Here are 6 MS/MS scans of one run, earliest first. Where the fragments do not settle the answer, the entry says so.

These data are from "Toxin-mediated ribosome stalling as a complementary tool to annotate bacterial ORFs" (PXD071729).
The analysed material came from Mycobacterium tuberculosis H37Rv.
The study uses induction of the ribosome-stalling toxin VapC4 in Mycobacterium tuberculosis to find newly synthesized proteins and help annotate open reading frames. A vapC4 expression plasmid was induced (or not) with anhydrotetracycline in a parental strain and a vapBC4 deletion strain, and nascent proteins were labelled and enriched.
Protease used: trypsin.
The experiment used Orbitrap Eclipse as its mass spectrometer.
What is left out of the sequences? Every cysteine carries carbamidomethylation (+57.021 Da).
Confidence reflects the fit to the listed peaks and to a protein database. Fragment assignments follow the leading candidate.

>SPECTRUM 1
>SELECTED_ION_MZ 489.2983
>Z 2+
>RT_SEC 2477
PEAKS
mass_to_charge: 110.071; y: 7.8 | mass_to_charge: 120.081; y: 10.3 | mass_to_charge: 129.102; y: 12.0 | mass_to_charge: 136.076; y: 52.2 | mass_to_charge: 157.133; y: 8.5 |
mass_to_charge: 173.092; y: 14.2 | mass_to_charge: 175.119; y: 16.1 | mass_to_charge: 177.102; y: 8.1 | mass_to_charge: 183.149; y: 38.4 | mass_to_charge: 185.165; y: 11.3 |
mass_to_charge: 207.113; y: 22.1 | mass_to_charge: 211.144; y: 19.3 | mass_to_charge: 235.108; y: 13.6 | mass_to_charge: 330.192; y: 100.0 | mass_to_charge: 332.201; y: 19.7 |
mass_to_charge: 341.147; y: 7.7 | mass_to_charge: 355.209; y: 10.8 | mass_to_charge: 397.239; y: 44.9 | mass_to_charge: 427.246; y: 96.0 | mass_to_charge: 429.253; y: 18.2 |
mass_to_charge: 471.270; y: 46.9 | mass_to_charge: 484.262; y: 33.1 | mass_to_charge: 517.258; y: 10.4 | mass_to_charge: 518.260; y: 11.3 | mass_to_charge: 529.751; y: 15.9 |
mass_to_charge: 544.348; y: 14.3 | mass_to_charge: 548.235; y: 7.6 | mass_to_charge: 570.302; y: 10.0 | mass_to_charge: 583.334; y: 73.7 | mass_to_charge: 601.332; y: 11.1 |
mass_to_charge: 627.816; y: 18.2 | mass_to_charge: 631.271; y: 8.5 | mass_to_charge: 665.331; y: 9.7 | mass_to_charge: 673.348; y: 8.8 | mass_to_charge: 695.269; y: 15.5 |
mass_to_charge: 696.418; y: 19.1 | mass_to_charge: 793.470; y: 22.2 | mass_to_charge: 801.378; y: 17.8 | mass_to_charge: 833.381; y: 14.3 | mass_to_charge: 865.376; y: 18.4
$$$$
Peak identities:
y5 583.334
y7++ 397.239
y4 484.262
y7 793.470
y6 696.418
y1 175.119
a2 157.133
imm. H 110.071
Candidate: LAPIVATHR
Confidence: confident
Cleavages seen: 5 of 8; Protein: Peptide chain release factor 1 (prfA, P9WHG3)

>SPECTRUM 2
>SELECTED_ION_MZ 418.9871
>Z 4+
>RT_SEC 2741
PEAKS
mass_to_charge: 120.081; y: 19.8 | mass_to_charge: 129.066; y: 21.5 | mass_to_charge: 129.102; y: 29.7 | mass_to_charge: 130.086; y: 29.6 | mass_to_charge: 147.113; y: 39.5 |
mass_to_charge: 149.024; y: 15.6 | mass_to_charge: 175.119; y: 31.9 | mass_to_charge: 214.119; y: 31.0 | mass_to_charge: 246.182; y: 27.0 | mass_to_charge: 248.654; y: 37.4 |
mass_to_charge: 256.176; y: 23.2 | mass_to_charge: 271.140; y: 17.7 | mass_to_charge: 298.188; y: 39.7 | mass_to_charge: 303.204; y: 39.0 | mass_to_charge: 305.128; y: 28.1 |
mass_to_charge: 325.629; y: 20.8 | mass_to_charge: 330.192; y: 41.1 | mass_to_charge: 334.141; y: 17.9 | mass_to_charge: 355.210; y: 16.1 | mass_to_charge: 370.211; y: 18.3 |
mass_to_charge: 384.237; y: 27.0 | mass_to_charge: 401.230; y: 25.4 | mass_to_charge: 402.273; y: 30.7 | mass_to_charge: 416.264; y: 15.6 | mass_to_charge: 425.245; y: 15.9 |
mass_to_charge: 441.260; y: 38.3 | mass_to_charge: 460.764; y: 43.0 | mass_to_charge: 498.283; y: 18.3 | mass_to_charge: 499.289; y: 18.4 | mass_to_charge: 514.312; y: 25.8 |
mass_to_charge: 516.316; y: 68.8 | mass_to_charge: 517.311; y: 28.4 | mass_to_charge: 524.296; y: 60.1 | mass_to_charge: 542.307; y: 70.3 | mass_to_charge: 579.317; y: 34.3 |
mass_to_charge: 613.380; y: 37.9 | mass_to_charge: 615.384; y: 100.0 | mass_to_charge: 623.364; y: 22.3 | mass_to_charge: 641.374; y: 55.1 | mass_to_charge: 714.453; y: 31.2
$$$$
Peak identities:
y8++ 460.764
y1 175.119
y9++ 517.311
y15++++ 401.230
y7++ 425.245
Candidate: APVSGEVIAVQHRPGR
Confidence: fairly confident
Cleavages seen: 5 of 15; Protein: Phosphatidylserine decarboxylase proenzyme (psd, P9WHQ5)
Likely co-fragmented peptide: RVQGTVVNVGVK [z=3] - y1 147.113, y2 246.182, b2 256.176, y3 303.204, b3 384.237, y4 402.273, b4 441.260, y5 516.316, b5 542.307, y6 615.384, b6 641.374, y7 714.453

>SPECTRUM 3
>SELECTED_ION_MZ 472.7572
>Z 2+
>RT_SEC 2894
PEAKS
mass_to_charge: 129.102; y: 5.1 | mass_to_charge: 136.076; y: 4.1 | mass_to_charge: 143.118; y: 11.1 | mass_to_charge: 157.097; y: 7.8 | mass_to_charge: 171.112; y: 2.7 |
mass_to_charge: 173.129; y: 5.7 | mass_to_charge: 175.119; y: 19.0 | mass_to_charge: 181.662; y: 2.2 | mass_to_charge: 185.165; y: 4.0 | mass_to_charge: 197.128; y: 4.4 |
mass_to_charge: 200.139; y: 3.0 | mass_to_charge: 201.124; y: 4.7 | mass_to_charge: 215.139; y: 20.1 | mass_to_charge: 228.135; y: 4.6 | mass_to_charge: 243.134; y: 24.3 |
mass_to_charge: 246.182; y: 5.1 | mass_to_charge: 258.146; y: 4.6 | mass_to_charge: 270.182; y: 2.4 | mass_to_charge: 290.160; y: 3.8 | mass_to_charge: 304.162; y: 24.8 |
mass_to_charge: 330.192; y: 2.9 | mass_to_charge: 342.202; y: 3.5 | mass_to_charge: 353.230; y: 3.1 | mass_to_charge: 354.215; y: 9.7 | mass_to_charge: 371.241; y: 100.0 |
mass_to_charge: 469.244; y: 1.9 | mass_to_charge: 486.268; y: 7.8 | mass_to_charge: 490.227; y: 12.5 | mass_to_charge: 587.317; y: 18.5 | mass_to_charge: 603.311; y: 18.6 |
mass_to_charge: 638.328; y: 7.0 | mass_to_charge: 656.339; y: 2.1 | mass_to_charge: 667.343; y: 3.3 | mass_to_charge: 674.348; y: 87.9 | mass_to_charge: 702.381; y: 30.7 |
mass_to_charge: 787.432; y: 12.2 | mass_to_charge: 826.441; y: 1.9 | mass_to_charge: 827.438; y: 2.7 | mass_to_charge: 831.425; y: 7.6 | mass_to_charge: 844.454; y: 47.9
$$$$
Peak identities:
y6 702.381
y2 304.162
b2 243.134
a2 215.139
y1 175.119
y5 603.311
y4 490.227
y7 831.425
b3 342.202
Candidate: LEVIADER
Confidence: confident
Cleavages seen: 6 of 7; Protein: Thiazole synthase (thiG, P9WG73)
Likely co-fragmented peptide: VGISTDPVR [z=2] - b2 157.097, b3 270.182, y3 371.241, y4 486.268, y5 587.317, y6 674.348, y7 787.432, y8 844.454

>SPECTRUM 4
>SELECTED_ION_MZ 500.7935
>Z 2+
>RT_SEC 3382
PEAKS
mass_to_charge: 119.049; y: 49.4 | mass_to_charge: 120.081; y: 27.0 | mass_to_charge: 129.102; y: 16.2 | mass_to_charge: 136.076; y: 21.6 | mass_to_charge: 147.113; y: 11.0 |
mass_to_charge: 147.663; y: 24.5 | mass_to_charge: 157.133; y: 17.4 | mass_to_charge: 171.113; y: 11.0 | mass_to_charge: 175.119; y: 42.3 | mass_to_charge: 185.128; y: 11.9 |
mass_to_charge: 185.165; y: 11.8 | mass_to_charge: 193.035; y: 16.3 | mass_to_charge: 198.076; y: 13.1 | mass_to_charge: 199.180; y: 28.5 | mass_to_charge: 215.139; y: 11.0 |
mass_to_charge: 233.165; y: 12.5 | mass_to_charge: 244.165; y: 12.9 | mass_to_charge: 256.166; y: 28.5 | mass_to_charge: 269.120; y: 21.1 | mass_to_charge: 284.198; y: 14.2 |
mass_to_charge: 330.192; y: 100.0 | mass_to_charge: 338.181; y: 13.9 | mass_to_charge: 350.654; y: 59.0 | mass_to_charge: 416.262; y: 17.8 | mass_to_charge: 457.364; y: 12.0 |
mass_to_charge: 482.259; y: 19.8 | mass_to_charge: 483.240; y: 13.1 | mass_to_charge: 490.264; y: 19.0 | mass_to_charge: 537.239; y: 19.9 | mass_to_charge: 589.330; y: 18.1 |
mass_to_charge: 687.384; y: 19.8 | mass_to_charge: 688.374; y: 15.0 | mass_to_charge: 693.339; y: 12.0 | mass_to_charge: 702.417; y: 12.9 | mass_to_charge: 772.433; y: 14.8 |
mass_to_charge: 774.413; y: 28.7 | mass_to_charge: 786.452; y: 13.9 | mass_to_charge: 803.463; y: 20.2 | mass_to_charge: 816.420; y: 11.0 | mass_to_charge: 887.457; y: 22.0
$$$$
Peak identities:
y1 175.119
y7 687.384
y8 786.452
b2 215.139
Candidate: LTVVAAAEAR
Confidence: fairly confident
Cleavages seen: 3 of 9; Protein: Possible transcriptional regulatory protein (Rv0339c, O33269)

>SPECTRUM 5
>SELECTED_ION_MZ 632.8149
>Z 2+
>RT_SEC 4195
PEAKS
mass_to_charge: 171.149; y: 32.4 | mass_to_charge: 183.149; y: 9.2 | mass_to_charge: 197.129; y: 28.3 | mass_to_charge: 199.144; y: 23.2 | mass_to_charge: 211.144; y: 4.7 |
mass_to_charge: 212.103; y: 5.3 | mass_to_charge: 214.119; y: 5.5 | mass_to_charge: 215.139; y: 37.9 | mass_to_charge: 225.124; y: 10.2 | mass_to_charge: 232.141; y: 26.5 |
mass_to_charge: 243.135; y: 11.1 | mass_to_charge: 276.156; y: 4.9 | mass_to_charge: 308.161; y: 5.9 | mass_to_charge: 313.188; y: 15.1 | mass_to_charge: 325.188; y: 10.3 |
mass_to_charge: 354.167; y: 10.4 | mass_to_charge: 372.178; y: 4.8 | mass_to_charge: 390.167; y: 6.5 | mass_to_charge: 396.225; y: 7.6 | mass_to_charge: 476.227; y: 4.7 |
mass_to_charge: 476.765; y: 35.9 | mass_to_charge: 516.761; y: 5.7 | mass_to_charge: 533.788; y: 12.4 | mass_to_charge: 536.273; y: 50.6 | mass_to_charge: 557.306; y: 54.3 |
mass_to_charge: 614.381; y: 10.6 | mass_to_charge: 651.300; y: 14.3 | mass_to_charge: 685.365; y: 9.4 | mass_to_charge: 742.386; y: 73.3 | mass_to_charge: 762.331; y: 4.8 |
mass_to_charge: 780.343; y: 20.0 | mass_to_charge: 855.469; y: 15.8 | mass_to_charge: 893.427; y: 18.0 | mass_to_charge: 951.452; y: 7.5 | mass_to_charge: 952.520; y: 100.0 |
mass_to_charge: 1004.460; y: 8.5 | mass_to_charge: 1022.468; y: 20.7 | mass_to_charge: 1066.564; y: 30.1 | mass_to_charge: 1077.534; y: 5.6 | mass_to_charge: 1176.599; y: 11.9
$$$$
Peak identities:
y6-NH3++ 308.161
Candidate: M[+15.9949]SALVDASDALR
Confidence: tentative
Likely co-fragmented peptide: VVNPLGQPIDGR [z=2] - b2 199.144, y2 232.141, b3 313.188, y5 557.306, y6 685.365, y7 742.386, y8 855.469, y9 952.520, y10 1066.564

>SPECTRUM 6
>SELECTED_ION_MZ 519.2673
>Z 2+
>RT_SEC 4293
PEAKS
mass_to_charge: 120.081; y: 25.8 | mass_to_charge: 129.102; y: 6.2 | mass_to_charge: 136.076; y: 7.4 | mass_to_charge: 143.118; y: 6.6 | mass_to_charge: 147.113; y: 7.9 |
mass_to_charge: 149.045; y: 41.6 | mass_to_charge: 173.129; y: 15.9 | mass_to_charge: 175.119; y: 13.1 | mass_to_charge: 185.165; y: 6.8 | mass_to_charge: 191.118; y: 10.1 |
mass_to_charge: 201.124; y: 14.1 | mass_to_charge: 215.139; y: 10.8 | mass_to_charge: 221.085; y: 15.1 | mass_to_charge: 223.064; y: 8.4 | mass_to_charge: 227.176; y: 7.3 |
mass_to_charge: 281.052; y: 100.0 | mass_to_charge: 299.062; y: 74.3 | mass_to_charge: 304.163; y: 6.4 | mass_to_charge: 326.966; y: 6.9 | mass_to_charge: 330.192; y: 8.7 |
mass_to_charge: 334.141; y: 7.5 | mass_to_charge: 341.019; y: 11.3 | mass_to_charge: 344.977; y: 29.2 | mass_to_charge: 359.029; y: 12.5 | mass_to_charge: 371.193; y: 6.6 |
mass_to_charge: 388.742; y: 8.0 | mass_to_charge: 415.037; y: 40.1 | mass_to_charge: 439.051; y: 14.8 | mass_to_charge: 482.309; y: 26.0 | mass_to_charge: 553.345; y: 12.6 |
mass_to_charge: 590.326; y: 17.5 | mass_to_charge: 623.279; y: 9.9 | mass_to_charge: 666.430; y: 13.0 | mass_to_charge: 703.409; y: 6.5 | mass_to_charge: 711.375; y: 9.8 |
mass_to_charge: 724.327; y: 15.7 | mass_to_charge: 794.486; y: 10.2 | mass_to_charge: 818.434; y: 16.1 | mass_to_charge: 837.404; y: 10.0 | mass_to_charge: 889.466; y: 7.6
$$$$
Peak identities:
imm. F 120.081
a2 173.129
y6 724.327
b2 201.124
y1 175.119
y7 837.404
y5 623.279
y2 304.163
Candidate: SLITGFDER
Confidence: confident
Cleavages seen: 5 of 8; Protein: Probable antibiotic-resistance protein (Rv2303c, Q50662)
Likely co-fragmented peptide: LEQLAPLPR [z=2] - b3 371.193, y4 482.309, y5 553.345, y6 666.430, y7 794.486